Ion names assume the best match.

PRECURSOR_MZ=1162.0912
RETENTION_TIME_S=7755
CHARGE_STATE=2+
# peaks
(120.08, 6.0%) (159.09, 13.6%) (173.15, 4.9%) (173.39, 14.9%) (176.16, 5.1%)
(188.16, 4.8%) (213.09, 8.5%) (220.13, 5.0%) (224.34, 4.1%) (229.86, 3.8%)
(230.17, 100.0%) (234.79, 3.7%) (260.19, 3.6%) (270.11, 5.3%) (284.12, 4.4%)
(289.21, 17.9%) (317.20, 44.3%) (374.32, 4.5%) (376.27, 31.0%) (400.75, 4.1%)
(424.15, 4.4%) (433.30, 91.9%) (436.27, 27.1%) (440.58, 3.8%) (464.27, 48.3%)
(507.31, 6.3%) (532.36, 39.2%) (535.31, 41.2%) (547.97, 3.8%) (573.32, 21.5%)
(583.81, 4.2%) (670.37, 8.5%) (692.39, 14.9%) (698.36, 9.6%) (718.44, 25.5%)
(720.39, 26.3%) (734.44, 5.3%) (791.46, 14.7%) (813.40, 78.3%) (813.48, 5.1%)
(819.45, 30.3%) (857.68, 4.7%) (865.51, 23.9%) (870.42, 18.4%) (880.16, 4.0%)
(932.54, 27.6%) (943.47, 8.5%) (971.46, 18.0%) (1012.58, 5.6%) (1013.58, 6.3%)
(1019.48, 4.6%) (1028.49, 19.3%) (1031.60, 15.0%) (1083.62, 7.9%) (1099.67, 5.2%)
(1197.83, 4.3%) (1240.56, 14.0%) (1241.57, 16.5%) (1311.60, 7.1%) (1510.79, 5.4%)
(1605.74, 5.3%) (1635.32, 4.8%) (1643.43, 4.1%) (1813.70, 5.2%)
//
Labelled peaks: 376.27 is y1 +K(tmt), 433.30 is y2 +G, 532.36 is y3 +V, 718.44 is y4 +W, 865.51 is y5 +F, 1012.58 is y6 +F, 1083.62 is y7 +A, 1510.79 is y12, 317.20 is b1 +(tmt)-S, 464.27 is b2 +F, 535.31 is b3 +A, 698.36 is b4 +Y, 813.40 is b5 +D, 870.42 is b6 +G, 971.46 is b7 +T, 1028.49 is b8 +G, 1240.56 is b10 +PD, 1311.60 is b11 +A, 1605.74 is b13 +FF, 289.21 is a1, 436.27 is a2, 507.31 is a3, 670.37 is a4, 943.47 is a7, 213.09 is internal PD, 270.11 is internal GPD, 284.12 is internal PDA, 120.08 is imm F, 159.09 is imm W, 230.17 is intact tag, 1013.58 is y6 iso1, 1241.57 is b10 iso1
First choice: (tmt)-SFAYDGTGPDAFFWVGK(tmt) (99%)
Formula: C106[13C]8H157N21[15N]2O29; Precursor error: -2.1 ppm; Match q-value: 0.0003; Observed mass: 2322.168 Da

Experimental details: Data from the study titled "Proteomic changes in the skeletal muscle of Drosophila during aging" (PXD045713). Organism of origin: Drosophila melanogaster. Sample conditions: run type: fraction series; strain: w1118; material: thorax (skeletal muscle), male; mixed conditions: age 1 week and 8 weeks; fraction: 4. For digestion, trypsin was used. Acquisition: HCD on Orbitrap Fusion.